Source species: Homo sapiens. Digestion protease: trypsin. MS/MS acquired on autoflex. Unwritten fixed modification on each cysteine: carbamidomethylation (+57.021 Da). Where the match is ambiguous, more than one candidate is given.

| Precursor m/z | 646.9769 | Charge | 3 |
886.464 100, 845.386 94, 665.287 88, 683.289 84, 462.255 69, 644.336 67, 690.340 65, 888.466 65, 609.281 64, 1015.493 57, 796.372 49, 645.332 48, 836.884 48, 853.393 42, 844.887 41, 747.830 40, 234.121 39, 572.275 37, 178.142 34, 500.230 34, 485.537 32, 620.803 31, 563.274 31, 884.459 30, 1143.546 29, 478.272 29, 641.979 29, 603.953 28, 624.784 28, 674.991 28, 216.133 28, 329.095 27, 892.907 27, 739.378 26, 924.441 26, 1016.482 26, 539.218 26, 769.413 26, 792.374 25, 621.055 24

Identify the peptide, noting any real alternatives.
LHSEDTLQMDGHILDSK
P(correct): 99%

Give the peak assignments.
y2-H2O	216.133
y4	462.255
y10-H2O++	563.274
y10++	572.275
y16+++	609.281
b6-H2O	665.287
b6	683.289
y7	769.413
y14-H2O++	792.374
b7	796.372
y15++	844.887
b15++	853.393
y8	884.459
b8	924.441
y9	1015.493
y10	1143.546